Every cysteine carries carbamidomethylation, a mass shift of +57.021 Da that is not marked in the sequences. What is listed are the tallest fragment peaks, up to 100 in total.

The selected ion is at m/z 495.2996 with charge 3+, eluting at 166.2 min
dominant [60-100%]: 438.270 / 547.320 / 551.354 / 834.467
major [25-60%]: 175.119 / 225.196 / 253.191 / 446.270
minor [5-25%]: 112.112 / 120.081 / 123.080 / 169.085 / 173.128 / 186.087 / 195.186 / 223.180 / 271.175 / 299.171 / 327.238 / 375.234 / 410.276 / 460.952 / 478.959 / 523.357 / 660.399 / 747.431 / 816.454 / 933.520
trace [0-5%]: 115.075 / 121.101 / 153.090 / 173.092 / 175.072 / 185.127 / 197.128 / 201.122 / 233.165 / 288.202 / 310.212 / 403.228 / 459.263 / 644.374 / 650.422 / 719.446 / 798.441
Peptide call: [+26.0157]-LIGQIVSSITASLR
P(correct): 0.90
Modifications: an acetaldehyde adduct on the N-terminus
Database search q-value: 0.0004
Precursor neutral mass: 1482.877 Da
Labelled peaks: 112.112 a1, 173.092 internal TA, 173.128 internal SI-28, 175.072 internal SS, 175.119 y1, 186.087 internal GQ, 201.122 internal SI, 225.196 a2, 253.191 b2, 271.175 y2-17, 288.202 y2, 299.171 internal IGQ, 310.212 b3, 375.234 y3, 410.276 a4, 438.270 b4, 446.270 y4, 523.357 a5, 547.320 y5, 551.354 b5, 650.422 b6, 660.399 y6, 719.446 b7-18, 747.431 y7, 816.454 y8-18, 834.467 y8

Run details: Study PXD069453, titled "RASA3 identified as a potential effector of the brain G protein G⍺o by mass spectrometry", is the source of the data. The sample comes from Mus musculus. The sample: material: whole brain lysate immunoprecipitate; treatment: anti-Gαo IP, GDP; dose: 100 µM nucleotide; extract: gel plug in-gel tryptic digest. The protease here was trypsin. The mass spectrometer used for acquisition was Q Exactive Plus.